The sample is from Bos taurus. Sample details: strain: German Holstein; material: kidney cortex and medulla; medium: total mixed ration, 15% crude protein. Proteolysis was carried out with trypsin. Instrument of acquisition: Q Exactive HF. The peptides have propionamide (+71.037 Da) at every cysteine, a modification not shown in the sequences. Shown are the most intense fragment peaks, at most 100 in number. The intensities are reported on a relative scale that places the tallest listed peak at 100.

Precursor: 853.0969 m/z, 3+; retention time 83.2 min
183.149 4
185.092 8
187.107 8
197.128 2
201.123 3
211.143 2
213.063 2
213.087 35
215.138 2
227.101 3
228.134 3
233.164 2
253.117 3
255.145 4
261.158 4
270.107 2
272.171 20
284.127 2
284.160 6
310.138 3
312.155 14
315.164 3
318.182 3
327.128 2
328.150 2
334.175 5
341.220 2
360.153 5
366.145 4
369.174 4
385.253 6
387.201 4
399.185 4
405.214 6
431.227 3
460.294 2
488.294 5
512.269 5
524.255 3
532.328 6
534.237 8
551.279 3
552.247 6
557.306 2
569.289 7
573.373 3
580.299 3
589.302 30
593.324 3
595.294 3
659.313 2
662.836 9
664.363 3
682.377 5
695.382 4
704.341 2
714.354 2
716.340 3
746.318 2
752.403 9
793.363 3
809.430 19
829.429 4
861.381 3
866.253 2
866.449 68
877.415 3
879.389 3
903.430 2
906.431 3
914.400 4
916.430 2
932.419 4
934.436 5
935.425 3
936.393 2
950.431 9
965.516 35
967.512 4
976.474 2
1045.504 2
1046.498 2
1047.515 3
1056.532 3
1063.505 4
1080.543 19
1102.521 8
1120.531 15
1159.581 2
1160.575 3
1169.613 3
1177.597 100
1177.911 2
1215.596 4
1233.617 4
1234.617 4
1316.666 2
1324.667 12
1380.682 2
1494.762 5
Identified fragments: y2 (272.171) | y3 (385.253) | y4 (532.328) | y5 (695.382) | y6 (752.403) | y7 (809.430) | y8 (866.449) | y9 (965.516) | y10 (1080.543) | y11 (1177.597) | y11++ (589.302) | y12 (1324.667) | y12++ (662.836) | y14 (1494.762) | b2 (187.107) | b3 (334.175) | b4 (405.214) | b5 (552.247) | b8 (879.389) | b9 (950.431) | b10 (1063.505) | b11 (1120.531) | b12 (1233.617) | b13 (1380.682) | y2-NH3 (255.145) | y11-H2O (1159.581) | y11-NH3 (1160.575) | y11-H2O++ (580.299) | b4-H2O (387.201) | b5-H2O (534.237) | b8-H2O (861.381) | b9-H2O (932.419) | b10-H2O (1045.504) | b11-CH4SO (1056.532) | b11-H2O (1102.521) | b12-CH4SO (1169.613) | b12-H2O (1215.596) | a5 (524.255) | internal LP-CO (183.149) | internal PD-CO (185.092) | internal LP (211.143) | internal PD (213.087) | internal PE (227.101) | internal LF-CO (233.164) | internal LF (261.158) | internal PET-H2O (310.138) | internal PDV (312.155) | internal VFA (318.182) | internal PET (328.150) | internal FPD (360.153) | internal FAM(ox) (366.145) | internal PDVG (369.174) | internal PETA (399.185) | internal PETAI (512.269) | internal PETAIG (569.289) | b10-H2O 13C (1046.498) | b12 13C (1234.617)
Proposed peptide: SVFAM(ox)PETAIGLFPDVGGGYFLPR
Confidence in the match: very high
Formula: C120H177N27O33S | Precursor error: -1.3 ppm | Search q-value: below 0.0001 | From protein: 3-hydroxyisobutyryl-CoA hydrolase, mitochondrial (HIBCH, Q2HJ73) | Protein positions: 163-186 | Organism: Bos taurus